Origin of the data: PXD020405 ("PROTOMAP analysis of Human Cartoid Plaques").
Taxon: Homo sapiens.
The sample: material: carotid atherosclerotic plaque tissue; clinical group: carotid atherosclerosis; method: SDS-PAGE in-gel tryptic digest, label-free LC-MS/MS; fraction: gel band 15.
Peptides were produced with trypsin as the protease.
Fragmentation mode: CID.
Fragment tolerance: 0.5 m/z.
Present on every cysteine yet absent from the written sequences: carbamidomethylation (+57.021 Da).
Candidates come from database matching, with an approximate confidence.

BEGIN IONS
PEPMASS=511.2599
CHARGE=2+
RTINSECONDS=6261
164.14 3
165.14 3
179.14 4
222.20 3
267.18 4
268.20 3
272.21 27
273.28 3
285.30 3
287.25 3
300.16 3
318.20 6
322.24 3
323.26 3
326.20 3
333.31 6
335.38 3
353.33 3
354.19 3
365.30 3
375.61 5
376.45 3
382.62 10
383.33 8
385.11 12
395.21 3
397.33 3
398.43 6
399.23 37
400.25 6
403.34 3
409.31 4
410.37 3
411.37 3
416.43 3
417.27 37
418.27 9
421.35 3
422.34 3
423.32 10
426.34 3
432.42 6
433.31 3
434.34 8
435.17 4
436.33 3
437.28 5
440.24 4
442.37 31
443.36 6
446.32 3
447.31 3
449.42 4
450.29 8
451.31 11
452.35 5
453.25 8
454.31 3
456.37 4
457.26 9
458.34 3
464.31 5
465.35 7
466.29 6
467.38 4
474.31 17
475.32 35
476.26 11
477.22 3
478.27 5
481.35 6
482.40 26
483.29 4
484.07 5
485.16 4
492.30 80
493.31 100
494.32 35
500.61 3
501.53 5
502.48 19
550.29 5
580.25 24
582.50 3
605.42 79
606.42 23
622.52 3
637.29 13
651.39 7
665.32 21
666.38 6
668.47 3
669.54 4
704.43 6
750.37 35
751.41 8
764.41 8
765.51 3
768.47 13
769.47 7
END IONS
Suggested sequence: [+27.9949]-GMTVYGLPR (high)
Chemical formula: C45H72N12O13S
Calculated monoisotopic mass: 1020.5063 Da
Precursor error: -1.0 ppm
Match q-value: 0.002
Peak identities: y2+ (272.21) | b3-H2O+ (300.16) | b3+ (318.20) | b4-H2O+ (399.23) | b4-H2O+ isotope (400.25) | b4+ (417.27) | b4+ isotope (418.27) | y4+ (442.37) | y4+ isotope (443.36) | prec-H2O++ (502.48) | b5+ (580.25) | y5+ (605.42) | y5+ isotope (606.42) | b6+ (637.29) | y6+ (704.43) | b7+ (750.37) | b7+ isotope (751.41)